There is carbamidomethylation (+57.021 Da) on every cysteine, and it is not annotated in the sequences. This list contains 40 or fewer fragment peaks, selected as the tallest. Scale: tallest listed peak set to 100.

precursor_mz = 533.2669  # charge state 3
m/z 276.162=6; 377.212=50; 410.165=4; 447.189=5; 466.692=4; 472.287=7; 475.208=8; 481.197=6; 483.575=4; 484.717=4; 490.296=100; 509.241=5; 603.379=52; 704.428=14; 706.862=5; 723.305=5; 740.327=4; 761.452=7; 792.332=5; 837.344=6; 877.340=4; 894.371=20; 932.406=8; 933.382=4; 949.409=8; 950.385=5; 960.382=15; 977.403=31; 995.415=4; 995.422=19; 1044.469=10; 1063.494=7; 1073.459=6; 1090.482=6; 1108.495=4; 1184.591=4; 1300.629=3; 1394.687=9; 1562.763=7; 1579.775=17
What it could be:
#1 GGALDHDGNGTILTTR - very strong, 99%
Mass error: -4.2 ppm
Matched intensity: 69%
Source protein: Porphyromonas-type peptidyl-arginine deiminase (CCNA_00211, A0A0H3C5E1)
Residues: 143-158
Precursor neutral mass: 1596.779 Da
Peak identities:
- 490.296: y4
- 603.379: y5
- 377.212: y3
- 977.403: b11-H2O
- 894.371: b10
- 704.428: y6
- 1394.687: y13-H2O
- 761.452: y7
- 472.287: y4-H2O
- 1090.482: b12-H2O
- 276.162: y2
- 837.344: b9
- 723.305: b8
- 706.862: y13++
- 1108.495: b12
- 1184.591: y11
- 995.415: b11
- 877.340: b10-NH3
- 410.165: b9-H2O++

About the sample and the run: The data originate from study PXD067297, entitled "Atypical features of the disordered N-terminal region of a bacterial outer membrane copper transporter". Sampled organism(s): Caulobacter vibrioides NA1000. The sample: strain: NA1000; medium: PYE. The peptides result from digestion with trypsin. Tandem mass spectra were obtained on timsTOF Pro.